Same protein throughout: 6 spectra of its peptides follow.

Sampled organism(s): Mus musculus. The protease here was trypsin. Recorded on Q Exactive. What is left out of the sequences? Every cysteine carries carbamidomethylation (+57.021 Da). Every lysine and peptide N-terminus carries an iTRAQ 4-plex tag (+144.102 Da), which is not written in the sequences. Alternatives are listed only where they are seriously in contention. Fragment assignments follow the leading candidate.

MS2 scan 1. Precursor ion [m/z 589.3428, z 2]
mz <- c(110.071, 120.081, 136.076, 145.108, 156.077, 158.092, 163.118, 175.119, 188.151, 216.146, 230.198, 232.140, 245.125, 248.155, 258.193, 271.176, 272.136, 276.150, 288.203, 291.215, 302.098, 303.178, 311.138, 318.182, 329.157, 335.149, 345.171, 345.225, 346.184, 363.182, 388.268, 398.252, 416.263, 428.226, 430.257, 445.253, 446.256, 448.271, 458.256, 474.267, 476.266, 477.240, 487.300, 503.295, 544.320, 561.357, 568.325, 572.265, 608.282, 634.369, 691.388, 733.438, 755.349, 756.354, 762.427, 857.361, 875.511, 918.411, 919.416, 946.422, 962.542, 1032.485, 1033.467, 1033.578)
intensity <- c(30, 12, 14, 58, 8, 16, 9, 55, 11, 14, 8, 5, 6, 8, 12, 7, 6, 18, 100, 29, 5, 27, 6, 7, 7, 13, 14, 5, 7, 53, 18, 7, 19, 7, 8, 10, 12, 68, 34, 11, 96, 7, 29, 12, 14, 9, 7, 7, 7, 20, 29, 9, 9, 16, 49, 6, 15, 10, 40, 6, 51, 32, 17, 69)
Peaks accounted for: y1 175.119, y3 346.184, y4 445.253, y5 544.320, y6 691.388, y7 762.427, y8 875.511, y9 962.542, b1 216.146, b2 303.178, b3 416.263, b4 487.300, b5 634.369, b6 733.438, y1-NH3 158.092, y2-NH3 272.136, y3-NH3 329.157, y4-NH3 428.226, b3-H2O 398.252, a1 188.151, a3 388.268, int(AFV) 318.182, immonium F 120.081, whole tag 145.108
ID: ASIAFVVGNR 99%

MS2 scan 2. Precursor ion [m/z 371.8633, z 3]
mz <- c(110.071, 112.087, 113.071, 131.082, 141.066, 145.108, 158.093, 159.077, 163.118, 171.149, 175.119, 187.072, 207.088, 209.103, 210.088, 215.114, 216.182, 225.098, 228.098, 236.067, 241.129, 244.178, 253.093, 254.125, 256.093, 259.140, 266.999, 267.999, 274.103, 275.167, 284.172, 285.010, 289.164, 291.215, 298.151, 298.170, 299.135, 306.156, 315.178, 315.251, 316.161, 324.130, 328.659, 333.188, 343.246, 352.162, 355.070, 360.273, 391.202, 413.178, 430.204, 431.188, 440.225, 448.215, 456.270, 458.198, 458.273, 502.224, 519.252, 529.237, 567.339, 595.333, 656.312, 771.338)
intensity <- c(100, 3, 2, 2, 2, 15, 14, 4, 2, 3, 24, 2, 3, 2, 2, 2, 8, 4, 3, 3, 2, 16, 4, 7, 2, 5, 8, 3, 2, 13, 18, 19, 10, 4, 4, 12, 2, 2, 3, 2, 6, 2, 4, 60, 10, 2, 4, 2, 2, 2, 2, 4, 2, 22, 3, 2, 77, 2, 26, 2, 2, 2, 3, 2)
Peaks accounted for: y1 175.119, y3 333.188, y4 448.215, y5 519.252, y6 656.312, y6++ 328.659, y7 771.338, b1 244.178, b2 343.246, b3 458.273, b4 595.333, b4++ 298.170, b6++ 391.202, y1-NH3 158.093, y2-NH3 259.140, y3-H2O 315.178, y3-NH3 316.161, y4-H2O 430.204, y4-NH3 431.188, y5-NH3 502.224, b4-H2O++ 289.164, a1 216.182, a2 315.251, a4 567.339, int(GT-CO) 131.082, int(GT-H2O) 141.066, int(GT) 159.077, int(AD) 187.072, int(HA) 209.103, int(DH-CO) 225.098, int(DH) 253.093, int(DGT-H2O) 256.093, int(DGT) 274.103, int(DHA) 324.130, int(VDH) 352.162, immonium H 110.071, immonium R-NH3 112.087, whole tag 145.108
ID: VVDHADGTR 99%

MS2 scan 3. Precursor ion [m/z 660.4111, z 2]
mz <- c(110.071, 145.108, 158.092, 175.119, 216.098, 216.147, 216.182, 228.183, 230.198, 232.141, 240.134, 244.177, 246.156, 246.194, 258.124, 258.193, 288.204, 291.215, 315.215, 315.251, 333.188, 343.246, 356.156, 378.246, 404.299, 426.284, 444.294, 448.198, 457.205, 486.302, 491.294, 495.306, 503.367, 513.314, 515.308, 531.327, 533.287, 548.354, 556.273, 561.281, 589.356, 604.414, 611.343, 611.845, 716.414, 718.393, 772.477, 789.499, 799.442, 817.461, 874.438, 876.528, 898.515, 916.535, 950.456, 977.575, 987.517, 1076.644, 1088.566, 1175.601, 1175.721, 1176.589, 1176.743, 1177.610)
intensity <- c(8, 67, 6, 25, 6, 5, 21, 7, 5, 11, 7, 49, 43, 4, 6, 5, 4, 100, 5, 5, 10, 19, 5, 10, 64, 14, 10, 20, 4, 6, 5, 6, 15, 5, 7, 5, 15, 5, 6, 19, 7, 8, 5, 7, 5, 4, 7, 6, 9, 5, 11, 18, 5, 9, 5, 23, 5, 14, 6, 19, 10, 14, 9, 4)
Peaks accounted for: y1 291.215, y2 404.299, y3 503.367, y4 604.414, y6 789.499, y7 876.528, y8 977.575, y9 1076.644, b1 244.177, b2 343.246, b3 444.294, b4 531.327, b7 817.461, b3-H2O 426.284, b4-H2O 513.314, b7-H2O 799.442, b8-H2O 898.515, a1 216.182, a2 315.251, int(SQ) 216.098, whole tag 145.108
ID: VVTSQGTVIK 99%

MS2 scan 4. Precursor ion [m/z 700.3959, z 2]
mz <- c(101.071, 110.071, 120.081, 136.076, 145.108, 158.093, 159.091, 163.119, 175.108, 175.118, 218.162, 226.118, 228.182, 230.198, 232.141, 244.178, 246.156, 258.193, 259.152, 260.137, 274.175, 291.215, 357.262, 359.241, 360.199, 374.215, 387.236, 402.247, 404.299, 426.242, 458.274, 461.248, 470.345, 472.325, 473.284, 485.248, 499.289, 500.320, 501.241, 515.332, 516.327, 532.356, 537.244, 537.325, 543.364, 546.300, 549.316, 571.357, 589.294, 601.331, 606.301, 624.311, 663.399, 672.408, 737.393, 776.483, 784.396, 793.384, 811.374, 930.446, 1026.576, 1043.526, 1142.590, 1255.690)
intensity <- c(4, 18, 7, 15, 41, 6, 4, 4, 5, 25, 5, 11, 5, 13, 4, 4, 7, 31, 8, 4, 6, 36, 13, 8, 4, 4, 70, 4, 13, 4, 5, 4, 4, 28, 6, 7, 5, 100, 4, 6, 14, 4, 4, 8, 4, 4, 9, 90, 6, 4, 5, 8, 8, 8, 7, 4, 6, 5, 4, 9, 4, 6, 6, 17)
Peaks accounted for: y1 291.215, y2 404.299, y3 532.356, y4 663.399, y5 776.483, y7 1026.576, b1 246.156, b2 374.215, b3 461.248, b4 624.311, b5 737.393, y3-NH3 515.332, b4-H2O 606.301, a1 218.162, immonium Q 101.071, immonium Y 136.076, whole tag 145.108
ID: TQSYLMQIK 99%

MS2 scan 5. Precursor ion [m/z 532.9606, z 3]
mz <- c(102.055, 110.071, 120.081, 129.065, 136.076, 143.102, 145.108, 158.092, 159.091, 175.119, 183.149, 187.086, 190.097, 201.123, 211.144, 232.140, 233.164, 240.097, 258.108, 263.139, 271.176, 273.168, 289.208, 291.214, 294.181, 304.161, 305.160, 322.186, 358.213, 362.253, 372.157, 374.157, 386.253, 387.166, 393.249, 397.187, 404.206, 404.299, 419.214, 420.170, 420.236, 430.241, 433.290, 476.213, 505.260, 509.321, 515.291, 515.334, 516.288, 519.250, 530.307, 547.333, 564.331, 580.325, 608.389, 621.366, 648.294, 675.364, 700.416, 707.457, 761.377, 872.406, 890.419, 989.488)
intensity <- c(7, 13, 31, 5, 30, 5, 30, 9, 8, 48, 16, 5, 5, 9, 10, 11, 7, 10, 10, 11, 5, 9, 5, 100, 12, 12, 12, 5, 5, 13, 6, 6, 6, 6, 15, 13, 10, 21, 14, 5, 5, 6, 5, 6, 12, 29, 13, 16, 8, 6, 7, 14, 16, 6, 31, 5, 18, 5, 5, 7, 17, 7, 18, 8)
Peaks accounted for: y1 175.119, y2 304.161, y4 519.250, y5 648.294, y6 761.377, y7 890.419, y8 989.488, b4 509.321, b5 608.389, b6 707.457, y1-NH3 158.092, y7-H2O 872.406, int(PPV) 294.181, int(PPVV) 393.249, immonium E 102.055, whole tag 145.108
ID: APPVVVEIENTER 99%

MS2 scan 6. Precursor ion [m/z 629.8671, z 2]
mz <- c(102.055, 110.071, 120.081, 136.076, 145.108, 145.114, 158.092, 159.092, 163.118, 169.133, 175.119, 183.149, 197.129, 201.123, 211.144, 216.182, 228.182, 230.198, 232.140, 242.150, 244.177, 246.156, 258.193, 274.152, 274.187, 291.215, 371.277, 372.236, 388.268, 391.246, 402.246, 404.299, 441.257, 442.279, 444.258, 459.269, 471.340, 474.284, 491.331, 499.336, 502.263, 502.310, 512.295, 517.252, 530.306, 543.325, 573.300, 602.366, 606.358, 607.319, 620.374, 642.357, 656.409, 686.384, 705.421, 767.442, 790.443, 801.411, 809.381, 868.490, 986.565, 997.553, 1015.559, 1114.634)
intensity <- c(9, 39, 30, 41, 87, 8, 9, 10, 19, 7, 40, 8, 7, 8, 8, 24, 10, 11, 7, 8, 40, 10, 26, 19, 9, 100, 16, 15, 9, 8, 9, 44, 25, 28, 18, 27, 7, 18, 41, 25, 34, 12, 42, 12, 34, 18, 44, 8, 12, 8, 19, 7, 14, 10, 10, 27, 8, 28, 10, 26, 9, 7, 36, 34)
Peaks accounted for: y1 291.215, y2 404.299, y3 491.331, y4 620.374, y5 767.442, y6 868.490, y7 1015.559, b1 244.177, b2 391.246, y1-NH3 274.187, y4-H2O 602.366, y7-H2O 997.553, b3-H2O 474.284, a1 216.182, immonium E 102.055, immonium F 120.081, whole tag 145.108
ID: VFTFESLK 99%

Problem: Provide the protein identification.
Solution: Sperm-associated antigen 17 (Spag17, Q5S003).